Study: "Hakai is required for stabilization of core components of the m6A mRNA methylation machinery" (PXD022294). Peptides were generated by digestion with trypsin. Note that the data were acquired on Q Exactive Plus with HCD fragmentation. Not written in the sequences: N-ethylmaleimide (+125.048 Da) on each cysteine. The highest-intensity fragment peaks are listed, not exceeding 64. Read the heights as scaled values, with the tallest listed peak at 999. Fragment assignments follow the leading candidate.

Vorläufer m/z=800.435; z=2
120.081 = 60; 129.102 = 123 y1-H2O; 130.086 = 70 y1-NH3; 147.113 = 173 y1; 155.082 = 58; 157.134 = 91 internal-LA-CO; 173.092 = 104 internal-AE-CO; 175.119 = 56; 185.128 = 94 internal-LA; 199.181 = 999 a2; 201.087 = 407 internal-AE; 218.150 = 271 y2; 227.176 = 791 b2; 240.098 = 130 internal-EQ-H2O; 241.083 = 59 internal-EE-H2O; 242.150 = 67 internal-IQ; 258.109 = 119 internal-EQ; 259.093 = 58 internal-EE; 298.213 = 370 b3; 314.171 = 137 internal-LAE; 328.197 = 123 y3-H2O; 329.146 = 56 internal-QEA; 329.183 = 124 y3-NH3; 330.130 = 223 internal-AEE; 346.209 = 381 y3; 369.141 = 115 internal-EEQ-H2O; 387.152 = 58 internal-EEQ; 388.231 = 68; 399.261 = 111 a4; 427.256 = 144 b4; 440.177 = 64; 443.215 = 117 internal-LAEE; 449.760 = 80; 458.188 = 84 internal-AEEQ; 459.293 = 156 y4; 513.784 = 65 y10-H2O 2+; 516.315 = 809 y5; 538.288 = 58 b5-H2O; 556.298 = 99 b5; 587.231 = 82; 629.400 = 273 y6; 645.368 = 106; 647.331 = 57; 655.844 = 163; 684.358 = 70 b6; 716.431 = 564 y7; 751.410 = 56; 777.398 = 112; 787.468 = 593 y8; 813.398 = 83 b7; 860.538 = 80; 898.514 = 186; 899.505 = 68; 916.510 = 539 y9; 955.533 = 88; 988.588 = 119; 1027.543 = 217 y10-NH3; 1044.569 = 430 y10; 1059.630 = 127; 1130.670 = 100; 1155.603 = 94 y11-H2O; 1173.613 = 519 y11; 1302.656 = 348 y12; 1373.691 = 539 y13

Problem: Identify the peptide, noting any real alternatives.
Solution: LLAEEQEASIGIQAK [high, 99%]
Apparently also in the isolation window: VGANEAAGASFLIRPK [z=2] - y7 (860.538), y9 (988.588), y10 (1059.630), y11 (1130.670)